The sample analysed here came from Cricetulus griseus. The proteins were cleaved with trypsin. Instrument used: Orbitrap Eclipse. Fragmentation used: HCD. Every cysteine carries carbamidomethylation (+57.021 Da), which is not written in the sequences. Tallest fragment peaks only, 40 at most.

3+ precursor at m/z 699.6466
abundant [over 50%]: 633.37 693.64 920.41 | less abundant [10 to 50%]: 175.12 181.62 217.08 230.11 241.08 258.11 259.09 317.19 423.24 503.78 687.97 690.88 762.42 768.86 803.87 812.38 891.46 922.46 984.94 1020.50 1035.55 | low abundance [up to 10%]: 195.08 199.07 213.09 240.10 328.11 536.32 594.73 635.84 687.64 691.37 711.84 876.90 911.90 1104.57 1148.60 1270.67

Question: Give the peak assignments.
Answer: y1 +R 175.12, y3 +FT 423.24, y4 +I 536.32, y5 +P 633.37, y5++ 317.19, y6 +E 762.42, y7 +E 891.46, y8 +E 1020.50, y9 +K 1148.60, y11++ +CN 711.84, y12++ +N 768.86, y13++ +S 812.38, y14++ +E 876.90, y15++ +S 920.41, y16++ +E 984.94, b2 +QE 258.11, y13-NH3++ 803.87, y15-NH3++ 911.90, b2-H2O 240.10, b2-NH3 241.08, b3-NH3 328.11, b10-H2O++ 594.73, a2 230.11, parent-H2O+++ 693.64, internal-ES-H2O 199.07, internal-ES 217.08, internal-EE 259.09

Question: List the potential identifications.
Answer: QESESNCNKEEEPIFTR
Certainty: 99%